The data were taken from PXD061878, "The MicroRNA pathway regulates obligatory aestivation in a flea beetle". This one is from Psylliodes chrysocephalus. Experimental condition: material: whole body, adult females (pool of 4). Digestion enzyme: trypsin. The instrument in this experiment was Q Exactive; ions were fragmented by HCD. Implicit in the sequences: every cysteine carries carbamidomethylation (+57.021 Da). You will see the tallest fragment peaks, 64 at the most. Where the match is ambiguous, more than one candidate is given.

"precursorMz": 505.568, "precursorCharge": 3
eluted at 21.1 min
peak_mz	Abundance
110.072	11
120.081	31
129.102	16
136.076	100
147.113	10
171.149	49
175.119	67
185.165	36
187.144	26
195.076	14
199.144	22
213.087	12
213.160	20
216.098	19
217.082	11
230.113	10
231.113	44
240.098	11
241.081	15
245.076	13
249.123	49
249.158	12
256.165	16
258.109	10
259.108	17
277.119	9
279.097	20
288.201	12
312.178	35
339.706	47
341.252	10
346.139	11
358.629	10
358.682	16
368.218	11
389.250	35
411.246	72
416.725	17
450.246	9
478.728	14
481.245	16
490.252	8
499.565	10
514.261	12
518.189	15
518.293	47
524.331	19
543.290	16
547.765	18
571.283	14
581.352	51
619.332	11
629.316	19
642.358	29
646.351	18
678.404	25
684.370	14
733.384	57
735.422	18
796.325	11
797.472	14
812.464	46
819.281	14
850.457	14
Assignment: QEYDES[Formyl]GPGIVHR, probability 90%
Elemental formula: C64H95N19O24 | Monoisotopic mass: 1513.6797 Da | Bond coverage: 11 of 12 | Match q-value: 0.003 | Source protein: Actin (PSYICH_LOCUS1990, A0A9P0G364) | Position in protein: 361-373 | Protein's organism: Psylliodes chrysocephalus
What each peak is: 110.07 Imm-H | 136.08 Imm-Y | 175.12 y1 | 185.17 int IV-CO | 213.16 int IV | 217.08 int DE-CO | 230.11 a2 | 240.10 b2-H2O | 241.08 b2-NH3 | 245.08 int DE | 258.11 b2 | 279.10 int YD | 312.18 y2 | 339.71 y6++ | 368.22 y7++ | 411.25 y3 | 416.73 y8-H2O++ | 481.25 y9-H2O++ | 490.25 y9++ | 499.57 precursor-H2O+++ | 518.19 b4-H2O | 524.33 y4 | 547.77 y10++ | 581.35 y5 | 678.40 y6 | 735.42 y7 | 819.28 b7-H2O | 850.46 y8